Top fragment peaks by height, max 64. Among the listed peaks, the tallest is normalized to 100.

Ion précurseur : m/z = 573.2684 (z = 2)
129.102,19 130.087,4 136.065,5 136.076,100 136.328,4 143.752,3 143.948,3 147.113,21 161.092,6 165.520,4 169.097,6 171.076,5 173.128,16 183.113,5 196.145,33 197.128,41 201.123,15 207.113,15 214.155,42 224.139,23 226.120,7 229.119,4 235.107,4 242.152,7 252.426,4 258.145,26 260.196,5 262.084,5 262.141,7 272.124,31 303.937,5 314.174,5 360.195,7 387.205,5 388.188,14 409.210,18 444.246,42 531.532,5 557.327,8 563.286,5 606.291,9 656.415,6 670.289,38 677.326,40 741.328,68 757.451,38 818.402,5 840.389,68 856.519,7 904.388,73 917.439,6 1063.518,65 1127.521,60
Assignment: QLYANM[Oxidation]FDK
Estimated confidence: near certain
Other candidates: none found
Calculated mass: 1144.5223 Da
Explained intensity: 52%
Bonds covered: 6 of 8
Source protein: peptidylprolyl isomerase (LOC113493388, A0A7E5VFS7)
Organism: Trichoplusia ni
Measured neutral mass: 1144.522 Da
Residues whose order the peaks leave open: Q1-L2, N5-M6
Ions assigned:
136.076  Y immonium
904.388  y7
741.328  y6
840.389  y7-CH4SO
214.155  a2
677.326  y6-CH4SO
670.289  y5
224.139  b2-H2O
147.113  y1
129.102  y1-H2O
409.210  y3
388.188  b3-NH3
606.291  y5-CH4SO
242.152  b2
262.141  y2
387.205  b3-H2O
130.087  y1-NH3

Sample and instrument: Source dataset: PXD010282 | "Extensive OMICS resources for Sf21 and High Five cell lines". Species in the dataset: Spodoptera frugiperda and Trichoplusia ni. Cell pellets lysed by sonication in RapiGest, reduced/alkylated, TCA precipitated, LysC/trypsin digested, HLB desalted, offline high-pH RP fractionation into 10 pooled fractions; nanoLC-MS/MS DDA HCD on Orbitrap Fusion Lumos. Conditions of this sample: strain: High Five; material: cells; extract: tryptic peptides, high pH reversed-phase prefractionated; method: MaxQuant Andromeda peak list, HCD FTMS. Peptides were generated by digestion with trypsin. Where isotope peaks gave a fragment's charge, it was converted to its singly charged m/z.